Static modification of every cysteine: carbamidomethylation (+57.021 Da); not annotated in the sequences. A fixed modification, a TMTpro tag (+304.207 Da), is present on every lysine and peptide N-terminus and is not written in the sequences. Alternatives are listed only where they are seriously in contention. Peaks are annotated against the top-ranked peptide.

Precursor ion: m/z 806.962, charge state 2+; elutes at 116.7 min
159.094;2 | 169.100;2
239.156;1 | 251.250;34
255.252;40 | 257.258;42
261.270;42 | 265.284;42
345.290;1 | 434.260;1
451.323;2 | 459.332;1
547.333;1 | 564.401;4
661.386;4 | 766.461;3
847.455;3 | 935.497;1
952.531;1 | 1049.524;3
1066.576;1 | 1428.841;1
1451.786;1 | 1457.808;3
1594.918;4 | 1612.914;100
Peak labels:
mz,ion
451.32,y(1)
564.40,y(2)
766.46,y(4)
952.53,y(5)
1066.58,y(6)
434.26,b(1)
547.33,b(2)
661.39,b(3)
847.46,b(4)
1049.52,b(6)
1612.91,parent
159.09,Imm-W
Candidate: ELNWSDIK, probability 90%
Molecular formula: C61[13C]14H119N13[15N]4O21
Bonds covered: 6 of 7
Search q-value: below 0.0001
Protein match: Glycerol-3-phosphate dehydrogenase (Gpd2, G3HT22)
Species: Cricetulus griseus
Observed mass: 1611.909 Da
Order not shown by the fragments: S5-D6

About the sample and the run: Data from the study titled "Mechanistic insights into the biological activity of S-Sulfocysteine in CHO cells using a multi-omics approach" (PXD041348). This one is from Cricetulus griseus. Sample details: run type: fraction series; strain: CHO-K1 GS; material: cells; extract: tryptic peptides, high pH reversed-phase fraction; fraction: fraction 3. Digestion enzyme: trypsin. Measured on timsTOF Pro.